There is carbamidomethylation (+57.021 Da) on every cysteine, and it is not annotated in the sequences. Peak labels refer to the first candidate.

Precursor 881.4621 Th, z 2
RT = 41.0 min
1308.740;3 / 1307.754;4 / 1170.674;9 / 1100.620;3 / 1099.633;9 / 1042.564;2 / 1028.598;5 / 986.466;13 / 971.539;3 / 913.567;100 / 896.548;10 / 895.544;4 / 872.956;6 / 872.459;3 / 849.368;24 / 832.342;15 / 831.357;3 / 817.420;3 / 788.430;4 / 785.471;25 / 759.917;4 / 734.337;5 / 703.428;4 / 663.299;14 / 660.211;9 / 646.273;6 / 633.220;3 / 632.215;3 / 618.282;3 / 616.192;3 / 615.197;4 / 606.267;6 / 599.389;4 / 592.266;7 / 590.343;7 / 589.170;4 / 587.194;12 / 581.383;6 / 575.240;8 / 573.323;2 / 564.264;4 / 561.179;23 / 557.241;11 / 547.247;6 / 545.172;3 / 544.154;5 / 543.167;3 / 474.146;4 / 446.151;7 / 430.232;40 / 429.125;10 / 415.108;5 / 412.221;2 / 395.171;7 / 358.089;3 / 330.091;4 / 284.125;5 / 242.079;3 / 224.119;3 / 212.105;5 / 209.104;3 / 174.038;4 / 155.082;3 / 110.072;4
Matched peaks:
y4	590.34
y5 +I	703.43
y7 +PI	913.57
y8 +D	1028.60
y9 +A	1099.63
y10 +A	1170.67
y13^2 +PNH	759.92
y14^2 +G	788.43
b5	592.27
b6 +A	663.30
b7 +A	734.34
b8 +D	849.37
y4-17	573.32
y7-17	896.55
b5-17	575.24
b6-17	646.27
b8-18	831.36
b8-17	832.34
precursor-18^2	872.46
precursor-17^2	872.96
GP internal	155.08
HA internal	209.10
PN internal	212.11
ADP internal	284.13
HAAD internal	395.17
PIITR internal	581.38
PNHAAD internal	606.27
H immonium	110.07
Best match: WGPNHAADPIITRWK 90%
Modifications: none; Theoretical neutral mass: 1760.9111 Da; Mass error: -0.8 ppm; Share of listed intensity explained: 53%; Protein: ADP-ribose pyrophosphatase, mitochondrial (NUDT9, Q9BW91); Protein positions: 165-179; Organism: Homo sapiens; Precursor neutral mass: 1760.910 Da

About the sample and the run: The origin of the sample is Homo sapiens. The protease used was trypsin. Spectra were acquired by HCD fragmentation.